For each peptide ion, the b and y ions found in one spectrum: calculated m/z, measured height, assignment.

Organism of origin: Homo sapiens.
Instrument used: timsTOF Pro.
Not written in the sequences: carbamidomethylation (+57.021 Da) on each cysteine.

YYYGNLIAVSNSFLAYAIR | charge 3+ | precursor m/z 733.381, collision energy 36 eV
327.13 556 b_2
359.24 475 y_3
490.20 300 b_3
522.30 309 y_4
547.22 85 b_4
593.34 999 y_5
656.36 179 y_12 2+
661.26 385 b_5
706.42 591 y_6
774.35 578 b_6
826.46 322 y_15 2+
853.49 699 y_7
887.43 291 b_7
940.53 184 y_8
958.47 130 b_8
1054.57 524 y_9
1057.54 54 b_9
1141.60 264 y_10
1240.67 90 y_11
1311.71 121 y_12
1345.64 90 b_12

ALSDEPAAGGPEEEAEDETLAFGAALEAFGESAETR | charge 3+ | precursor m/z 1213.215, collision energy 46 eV
276.17 514 y_2
387.19 338 b_4
405.21 471 y_3
476.25 999 y_4
516.23 373 b_5
563.28 859 y_5
613.28 324 b_6
684.32 429 b_7
692.32 394 y_6
749.34 478 y_7
755.36 317 b_8
778.37 281 y_15 2+
812.38 239 b_9
869.40 352 b_10
896.41 577 y_8
967.45 436 y_9
1042.99 823 y_20 2+
1096.49 317 y_10
1209.57 556 y_11
1336.60 584 y_25 2+
1353.58 302 b_14
1408.67 366 y_14

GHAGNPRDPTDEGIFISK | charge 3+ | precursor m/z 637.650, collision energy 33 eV
266.12 522 b_3
347.23 651 y_3
494.30 432 y_4
559.75 769 b_11 2+
607.38 466 y_5
611.30 298 y_11 2+
652.78 561 b_13 2+
690.34 438 b_7
709.33 999 b_14 2+
737.88 483 y_13 2+
782.86 567 b_15 2+
793.45 309 y_7
794.90 618 y_14 2+
805.37 264 b_8
858.93 982 y_16 2+
1106.57 612 y_10
1304.56 286 b_13

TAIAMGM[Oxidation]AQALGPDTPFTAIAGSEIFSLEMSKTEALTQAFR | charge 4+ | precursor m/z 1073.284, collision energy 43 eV
488.25 365 b_5
692.31 619 b_7
763.35 574 b_8
891.41 865 b_9
962.44 507 b_10
1075.53 67 b_11
1094.55 686 y_19 2+
1123.06 999 y_20 2+
1250.64 350 y_23 2+

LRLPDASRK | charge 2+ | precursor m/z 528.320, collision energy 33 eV
383.28 663 b_3
461.28 663 y_4
480.33 408 b_4
576.31 815 y_5
595.36 999 b_5
673.36 567 y_6
753.43 312 b_7
909.53 480 b_8

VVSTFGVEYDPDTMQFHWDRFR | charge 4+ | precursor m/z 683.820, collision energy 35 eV
534.29 999 b_5
596.29 589 y_8 2+
712.34 635 y_10 2+
769.85 511 y_11 2+
818.38 627 y_12 2+
819.42 759 b_8
957.42 356 y_14 2+
1021.94 867 y_15 2+
1099.99 743 y_17 2+
1191.58 170 y_8

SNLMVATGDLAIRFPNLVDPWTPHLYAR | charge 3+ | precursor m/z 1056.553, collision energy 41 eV
315.17 288 b_3
409.22 514 y_3
446.21 451 b_4
545.28 463 b_5
570.80 999 y_9 2+
616.31 542 b_6
756.42 491 y_6
889.41 378 b_9
991.52 559 y_16 2+
1002.49 215 b_10
1140.59 401 y_9
1226.15 485 y_21 2+
1255.62 209 y_10
1276.67 429 y_22 2+

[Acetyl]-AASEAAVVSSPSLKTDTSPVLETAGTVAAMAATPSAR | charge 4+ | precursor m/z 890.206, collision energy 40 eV
333.19 400 y_3
401.17 999 b_4
430.24 420 y_4
472.20 531 b_5
543.24 269 b_6
602.31 372 y_13 2+
602.33 469 y_6
673.36 503 y_7
804.40 710 y_8
875.44 296 y_9
946.48 103 y_10
1203.61 393 y_13

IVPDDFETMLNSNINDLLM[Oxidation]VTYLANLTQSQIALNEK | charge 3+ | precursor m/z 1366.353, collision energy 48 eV
390.20 999 y_3
503.28 523 y_4
515.78 61 y_9 2+
574.32 537 y_5
687.40 632 y_6
815.46 326 y_7
902.49 591 y_8
1030.55 163 y_9
1131.60 584 y_10
1358.73 374 y_12
1429.76 313 y_13

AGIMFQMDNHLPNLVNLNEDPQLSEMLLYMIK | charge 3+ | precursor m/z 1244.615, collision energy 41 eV
391.24 733 y_3
554.30 467 y_4
648.32 446 b_6
667.38 481 y_5
733.39 647 y_12 2+
779.36 359 b_7
841.41 812 b_15 2+
894.38 481 b_8
898.43 747 b_16 2+
911.51 510 y_7
912.45 733 y_15 2+
1012.00 481 b_18 2+
1026.01 374 y_17 2+
1075.55 546 y_18 2+
1076.52 769 b_19 2+
1127.58 374 y_9
1134.03 546 b_20 2+
1246.59 999 b_22 2+
1258.57 158 b_11
1346.65 467 b_24 2+
1580.81 266 y_13